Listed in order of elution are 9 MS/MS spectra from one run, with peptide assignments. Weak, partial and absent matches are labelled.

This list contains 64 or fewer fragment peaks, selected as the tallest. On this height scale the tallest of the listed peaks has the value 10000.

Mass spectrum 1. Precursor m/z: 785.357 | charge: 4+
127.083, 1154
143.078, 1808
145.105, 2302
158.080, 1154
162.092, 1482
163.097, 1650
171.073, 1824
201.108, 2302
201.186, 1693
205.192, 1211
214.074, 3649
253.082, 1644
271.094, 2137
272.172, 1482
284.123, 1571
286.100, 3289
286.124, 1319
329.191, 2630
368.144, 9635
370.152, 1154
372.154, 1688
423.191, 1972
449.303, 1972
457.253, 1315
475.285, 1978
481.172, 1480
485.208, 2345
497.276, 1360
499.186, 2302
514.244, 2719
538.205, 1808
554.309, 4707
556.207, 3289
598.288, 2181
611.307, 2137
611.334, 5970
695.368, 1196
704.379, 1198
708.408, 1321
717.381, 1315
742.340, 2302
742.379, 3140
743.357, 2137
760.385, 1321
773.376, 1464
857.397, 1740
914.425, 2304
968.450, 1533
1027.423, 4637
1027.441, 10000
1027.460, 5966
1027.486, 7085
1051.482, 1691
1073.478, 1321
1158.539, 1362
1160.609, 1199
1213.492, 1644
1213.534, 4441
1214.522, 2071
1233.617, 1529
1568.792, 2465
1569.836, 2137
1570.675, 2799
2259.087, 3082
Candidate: no confident match
Neutral mass: 3137.399 Da

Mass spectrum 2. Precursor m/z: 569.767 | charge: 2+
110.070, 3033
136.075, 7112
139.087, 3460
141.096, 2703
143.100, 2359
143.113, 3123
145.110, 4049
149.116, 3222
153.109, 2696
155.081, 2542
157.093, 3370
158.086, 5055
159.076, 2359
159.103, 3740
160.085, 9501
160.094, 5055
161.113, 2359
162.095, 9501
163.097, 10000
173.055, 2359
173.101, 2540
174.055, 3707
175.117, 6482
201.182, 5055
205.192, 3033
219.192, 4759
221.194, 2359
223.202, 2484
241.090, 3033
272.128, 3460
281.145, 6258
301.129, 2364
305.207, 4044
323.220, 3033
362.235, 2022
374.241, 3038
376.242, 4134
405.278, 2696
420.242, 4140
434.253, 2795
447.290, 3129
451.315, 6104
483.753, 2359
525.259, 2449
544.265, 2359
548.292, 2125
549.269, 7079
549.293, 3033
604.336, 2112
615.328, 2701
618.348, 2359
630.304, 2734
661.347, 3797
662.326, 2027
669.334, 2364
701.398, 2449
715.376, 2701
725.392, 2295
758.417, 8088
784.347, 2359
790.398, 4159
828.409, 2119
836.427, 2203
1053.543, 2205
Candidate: no peptide assigned
Neutral mass: 1137.519 Da

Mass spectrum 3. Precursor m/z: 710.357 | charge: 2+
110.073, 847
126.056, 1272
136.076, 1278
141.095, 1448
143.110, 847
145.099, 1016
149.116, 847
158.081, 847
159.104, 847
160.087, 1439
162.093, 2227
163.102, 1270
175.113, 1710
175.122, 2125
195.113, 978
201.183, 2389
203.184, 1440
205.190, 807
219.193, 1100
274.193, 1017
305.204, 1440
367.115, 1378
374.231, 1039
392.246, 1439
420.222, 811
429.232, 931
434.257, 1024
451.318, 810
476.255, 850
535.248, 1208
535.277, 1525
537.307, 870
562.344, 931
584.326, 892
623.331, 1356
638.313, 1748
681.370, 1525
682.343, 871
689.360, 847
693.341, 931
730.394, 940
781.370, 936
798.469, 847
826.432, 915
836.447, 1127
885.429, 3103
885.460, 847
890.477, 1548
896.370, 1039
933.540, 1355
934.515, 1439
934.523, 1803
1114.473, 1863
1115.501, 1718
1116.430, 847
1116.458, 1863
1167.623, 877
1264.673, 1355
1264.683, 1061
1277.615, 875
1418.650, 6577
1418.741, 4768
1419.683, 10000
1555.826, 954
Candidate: no reliable match
Neutral mass: 1418.699 Da

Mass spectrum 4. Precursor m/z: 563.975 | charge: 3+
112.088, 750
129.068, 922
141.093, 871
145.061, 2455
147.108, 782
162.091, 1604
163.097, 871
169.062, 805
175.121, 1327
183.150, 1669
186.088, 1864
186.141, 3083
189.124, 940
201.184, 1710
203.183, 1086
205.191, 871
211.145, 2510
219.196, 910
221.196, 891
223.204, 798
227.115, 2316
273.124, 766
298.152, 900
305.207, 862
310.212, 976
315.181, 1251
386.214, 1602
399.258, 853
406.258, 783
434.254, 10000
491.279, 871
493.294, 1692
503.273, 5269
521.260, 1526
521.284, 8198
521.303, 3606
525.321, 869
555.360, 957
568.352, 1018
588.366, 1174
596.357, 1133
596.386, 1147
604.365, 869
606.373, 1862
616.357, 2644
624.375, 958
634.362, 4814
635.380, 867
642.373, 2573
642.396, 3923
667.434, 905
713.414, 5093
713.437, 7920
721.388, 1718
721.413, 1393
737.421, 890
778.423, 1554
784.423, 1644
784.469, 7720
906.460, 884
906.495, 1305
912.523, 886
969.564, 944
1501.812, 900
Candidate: unassigned
Neutral mass: 1688.903 Da

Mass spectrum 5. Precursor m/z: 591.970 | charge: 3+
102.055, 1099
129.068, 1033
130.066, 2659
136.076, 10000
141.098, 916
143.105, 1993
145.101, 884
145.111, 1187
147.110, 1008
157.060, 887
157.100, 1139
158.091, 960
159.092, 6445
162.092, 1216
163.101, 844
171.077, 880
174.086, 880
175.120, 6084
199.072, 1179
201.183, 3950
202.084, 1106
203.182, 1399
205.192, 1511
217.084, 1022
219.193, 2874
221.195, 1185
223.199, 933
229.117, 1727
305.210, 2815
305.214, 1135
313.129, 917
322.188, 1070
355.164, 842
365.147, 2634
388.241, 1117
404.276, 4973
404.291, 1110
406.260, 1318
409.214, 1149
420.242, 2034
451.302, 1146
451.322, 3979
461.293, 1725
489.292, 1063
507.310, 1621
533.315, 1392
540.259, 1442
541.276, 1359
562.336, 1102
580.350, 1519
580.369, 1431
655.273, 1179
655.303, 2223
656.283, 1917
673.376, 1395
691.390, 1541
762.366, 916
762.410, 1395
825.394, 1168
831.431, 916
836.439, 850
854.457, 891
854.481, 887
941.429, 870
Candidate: no reliable match
Neutral mass: 1772.888 Da

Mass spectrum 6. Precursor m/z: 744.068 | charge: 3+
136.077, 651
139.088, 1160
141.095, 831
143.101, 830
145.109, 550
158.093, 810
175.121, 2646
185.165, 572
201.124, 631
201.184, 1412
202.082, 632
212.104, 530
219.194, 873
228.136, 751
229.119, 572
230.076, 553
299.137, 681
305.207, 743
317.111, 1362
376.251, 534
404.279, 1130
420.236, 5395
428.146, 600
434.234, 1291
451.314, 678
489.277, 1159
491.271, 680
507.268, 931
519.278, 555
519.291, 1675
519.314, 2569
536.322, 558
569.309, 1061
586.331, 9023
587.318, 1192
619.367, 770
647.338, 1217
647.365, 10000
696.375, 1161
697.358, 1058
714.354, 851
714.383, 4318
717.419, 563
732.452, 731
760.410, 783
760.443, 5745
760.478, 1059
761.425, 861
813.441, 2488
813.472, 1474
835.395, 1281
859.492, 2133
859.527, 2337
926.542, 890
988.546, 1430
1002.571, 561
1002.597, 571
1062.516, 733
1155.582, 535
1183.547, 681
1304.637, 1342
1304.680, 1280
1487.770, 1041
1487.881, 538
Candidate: no peptide assigned
Neutral mass: 2229.182 Da

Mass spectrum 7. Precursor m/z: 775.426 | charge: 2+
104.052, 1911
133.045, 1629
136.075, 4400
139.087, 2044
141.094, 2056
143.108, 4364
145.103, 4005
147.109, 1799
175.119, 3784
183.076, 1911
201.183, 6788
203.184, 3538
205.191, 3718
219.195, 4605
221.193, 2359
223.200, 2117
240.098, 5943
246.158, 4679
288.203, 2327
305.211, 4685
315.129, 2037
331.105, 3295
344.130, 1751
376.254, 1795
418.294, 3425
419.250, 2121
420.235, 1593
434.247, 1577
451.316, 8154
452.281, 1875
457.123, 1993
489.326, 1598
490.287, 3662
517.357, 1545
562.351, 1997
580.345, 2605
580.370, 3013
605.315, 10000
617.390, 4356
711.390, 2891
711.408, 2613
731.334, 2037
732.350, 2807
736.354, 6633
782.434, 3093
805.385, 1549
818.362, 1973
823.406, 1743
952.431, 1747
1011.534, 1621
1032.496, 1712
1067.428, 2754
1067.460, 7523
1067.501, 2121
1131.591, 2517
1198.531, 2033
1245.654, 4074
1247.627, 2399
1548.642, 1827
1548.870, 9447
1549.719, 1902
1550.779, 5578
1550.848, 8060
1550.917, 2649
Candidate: none found
Neutral mass: 1548.837 Da

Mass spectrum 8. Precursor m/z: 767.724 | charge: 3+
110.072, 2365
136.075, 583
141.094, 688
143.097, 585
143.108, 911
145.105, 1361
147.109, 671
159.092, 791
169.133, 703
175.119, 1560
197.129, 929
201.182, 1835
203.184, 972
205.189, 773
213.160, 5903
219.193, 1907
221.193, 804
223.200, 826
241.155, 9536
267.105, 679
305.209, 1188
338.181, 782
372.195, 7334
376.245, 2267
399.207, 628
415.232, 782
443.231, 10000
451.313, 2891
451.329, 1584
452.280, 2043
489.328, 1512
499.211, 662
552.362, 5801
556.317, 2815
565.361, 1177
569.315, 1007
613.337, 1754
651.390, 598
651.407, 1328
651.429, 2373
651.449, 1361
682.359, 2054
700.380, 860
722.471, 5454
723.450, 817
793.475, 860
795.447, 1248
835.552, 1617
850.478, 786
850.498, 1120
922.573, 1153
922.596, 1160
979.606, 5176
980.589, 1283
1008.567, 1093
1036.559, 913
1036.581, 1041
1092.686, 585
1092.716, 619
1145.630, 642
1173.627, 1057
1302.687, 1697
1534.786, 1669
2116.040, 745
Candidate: unassigned
Neutral mass: 2300.150 Da

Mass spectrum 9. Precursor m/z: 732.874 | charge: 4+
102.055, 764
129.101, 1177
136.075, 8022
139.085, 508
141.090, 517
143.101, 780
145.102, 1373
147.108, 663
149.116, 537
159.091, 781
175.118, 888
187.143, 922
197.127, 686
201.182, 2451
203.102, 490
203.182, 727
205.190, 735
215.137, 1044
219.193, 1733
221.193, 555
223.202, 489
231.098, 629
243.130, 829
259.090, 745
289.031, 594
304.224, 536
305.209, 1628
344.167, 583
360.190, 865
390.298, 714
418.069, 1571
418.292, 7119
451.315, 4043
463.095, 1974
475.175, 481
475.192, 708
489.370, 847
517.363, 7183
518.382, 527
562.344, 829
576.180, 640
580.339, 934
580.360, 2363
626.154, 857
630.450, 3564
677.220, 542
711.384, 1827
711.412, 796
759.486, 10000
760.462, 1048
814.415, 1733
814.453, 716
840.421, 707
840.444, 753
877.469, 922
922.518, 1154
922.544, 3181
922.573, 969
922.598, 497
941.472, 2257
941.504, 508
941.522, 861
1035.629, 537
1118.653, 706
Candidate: unidentified
Neutral mass: 2927.467 Da

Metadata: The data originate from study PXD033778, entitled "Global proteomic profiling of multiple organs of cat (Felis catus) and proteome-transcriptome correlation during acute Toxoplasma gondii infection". organism=Felis catus. Conditions of this sample: time: 7 days post-infection. Digestion of the proteins employed trypsin. Data acquired on TripleTOF 5600.